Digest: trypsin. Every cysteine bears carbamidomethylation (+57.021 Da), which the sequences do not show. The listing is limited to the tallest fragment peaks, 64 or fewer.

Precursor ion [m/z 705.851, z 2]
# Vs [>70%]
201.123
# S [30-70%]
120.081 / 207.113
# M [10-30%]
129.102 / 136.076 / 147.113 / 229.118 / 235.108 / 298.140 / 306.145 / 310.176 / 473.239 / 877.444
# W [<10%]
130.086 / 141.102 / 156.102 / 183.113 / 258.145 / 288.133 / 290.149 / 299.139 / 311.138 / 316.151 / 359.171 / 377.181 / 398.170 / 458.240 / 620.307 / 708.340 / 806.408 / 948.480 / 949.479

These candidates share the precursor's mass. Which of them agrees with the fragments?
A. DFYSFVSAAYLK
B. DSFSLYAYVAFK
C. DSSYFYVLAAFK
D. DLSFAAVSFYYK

Answer: D
Matched b and y fragment ions: 1 for A, 1 for B, 1 for C and 9 for D.

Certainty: secure, 99%
Matched peaks:
- F immonium, 120.08
- y1-H2O+, 129.10
- y1-NH3+, 130.09
- Y immonium, 136.08
- y1+, 147.11
- a2+, 201.12
- internal SF-CO, 207.11
- b2+, 229.12
- internal SF, 235.11
- internal AVS, 258.15
- internal SFA-H2O, 288.13
- internal FAA, 290.15
- b3-H2O+, 298.14
- internal SFA, 306.15
- y2+, 310.18
- internal FY, 311.14
- b3+, 316.15
- internal SFAA, 377.18
- internal SFY, 398.17
- y3+, 473.24
- y4+, 620.31
- y6+, 806.41
- y7+, 877.44
- y8+, 948.48